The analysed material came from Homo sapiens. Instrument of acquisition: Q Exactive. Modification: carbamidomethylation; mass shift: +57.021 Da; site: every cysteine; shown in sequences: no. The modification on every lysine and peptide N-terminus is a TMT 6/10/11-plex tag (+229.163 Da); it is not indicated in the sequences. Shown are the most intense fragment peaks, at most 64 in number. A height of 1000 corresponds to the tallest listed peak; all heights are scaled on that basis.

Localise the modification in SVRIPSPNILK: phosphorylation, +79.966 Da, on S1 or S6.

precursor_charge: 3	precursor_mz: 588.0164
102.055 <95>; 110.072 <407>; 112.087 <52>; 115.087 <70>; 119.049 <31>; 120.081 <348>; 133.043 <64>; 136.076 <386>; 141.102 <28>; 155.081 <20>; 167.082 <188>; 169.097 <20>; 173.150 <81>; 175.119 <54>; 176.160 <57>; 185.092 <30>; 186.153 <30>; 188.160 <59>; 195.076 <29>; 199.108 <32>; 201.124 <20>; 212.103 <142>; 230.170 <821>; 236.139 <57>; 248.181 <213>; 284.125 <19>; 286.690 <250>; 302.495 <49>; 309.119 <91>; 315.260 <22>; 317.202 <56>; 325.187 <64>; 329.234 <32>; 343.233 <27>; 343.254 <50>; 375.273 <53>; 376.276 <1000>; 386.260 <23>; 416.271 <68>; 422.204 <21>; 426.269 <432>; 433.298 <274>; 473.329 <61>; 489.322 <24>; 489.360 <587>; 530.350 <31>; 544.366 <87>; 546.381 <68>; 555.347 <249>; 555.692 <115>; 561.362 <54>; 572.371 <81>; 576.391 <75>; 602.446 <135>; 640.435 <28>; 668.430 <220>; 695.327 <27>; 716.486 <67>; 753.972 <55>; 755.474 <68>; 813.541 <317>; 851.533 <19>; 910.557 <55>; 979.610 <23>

The site is S6: SVRIPS[Phospho]PNILK. Placement on S6 fits b3++ at 286.690, b2 at 416.271 and b3 at 572.371; placement on S1 does not.

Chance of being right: 0.99
Assigned peaks:
imm R-NH3 112.087
internal-PN 212.103
intact tag 230.170
b3++ 286.690
b1 317.202
internal-PNI 325.187
b4++ 343.233
y1 376.276
b2 416.271
b6-H3PO4++ 426.269
y2 489.360
b3 572.371
y3 602.446
b4-NH3 668.430
y4 716.486
y5 813.541
b6-H3PO4 851.533
y7-H3PO4 979.610